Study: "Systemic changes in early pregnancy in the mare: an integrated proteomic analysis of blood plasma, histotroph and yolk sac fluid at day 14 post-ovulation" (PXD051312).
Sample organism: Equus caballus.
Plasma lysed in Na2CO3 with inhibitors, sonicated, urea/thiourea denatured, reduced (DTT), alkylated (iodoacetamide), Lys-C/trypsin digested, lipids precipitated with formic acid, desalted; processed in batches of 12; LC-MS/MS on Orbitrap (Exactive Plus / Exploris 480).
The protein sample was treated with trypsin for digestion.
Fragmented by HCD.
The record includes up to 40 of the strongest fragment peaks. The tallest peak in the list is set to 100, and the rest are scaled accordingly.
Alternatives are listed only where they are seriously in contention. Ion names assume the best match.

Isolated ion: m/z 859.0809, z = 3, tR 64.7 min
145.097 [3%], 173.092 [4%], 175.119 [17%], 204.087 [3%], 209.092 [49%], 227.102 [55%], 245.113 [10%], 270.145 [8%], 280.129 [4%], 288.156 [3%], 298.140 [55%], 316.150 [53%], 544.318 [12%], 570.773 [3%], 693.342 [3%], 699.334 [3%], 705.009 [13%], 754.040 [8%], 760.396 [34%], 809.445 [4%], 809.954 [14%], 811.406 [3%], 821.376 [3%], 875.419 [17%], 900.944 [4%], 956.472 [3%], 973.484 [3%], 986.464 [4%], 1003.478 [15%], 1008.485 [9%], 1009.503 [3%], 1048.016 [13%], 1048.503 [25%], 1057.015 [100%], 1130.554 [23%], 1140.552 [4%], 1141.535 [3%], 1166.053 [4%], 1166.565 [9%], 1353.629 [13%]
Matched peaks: 175.12 = y_1, 544.32 = y_5, 760.40 = y_7, 875.42 = y_8, 1003.48 = y_9, 1140.55 = y_10, 570.77 = y_10(2+), 900.94 = y_15(2+), 1008.49 = y_17(2+), 1057.02 = y_18(2+), 1130.55 = y_19(2+), 1166.05 = y_20(2+), 245.11 = b_2, 316.15 = b_3, 986.46 = y_9-17, 1048.02 = y_18-18(2+), 1048.50 = y_18-17(2+), 227.10 = b_2-18, 298.14 = b_3-18, 288.16 = a_3, 145.10 = int(TA-28), 173.09 = int(TA), 1166.57 = y_20(2+) isotope
Candidate peptides:
  [+42.0106]-TTAFPSQVRQNYHQDSEAAINR (0.99)
Mods: acetylation on the N-terminus; Molecular formula: C109H167N35O38; Theoretical neutral mass: 2574.2211 Da; Explained intensity: 77%; Bonds covered: 11 of 21; Observed mass: 2574.221 Da; Order not fixed by the main ion series: T1-T2, S6-Q7, V8-Y12, S16-E17, A18-N21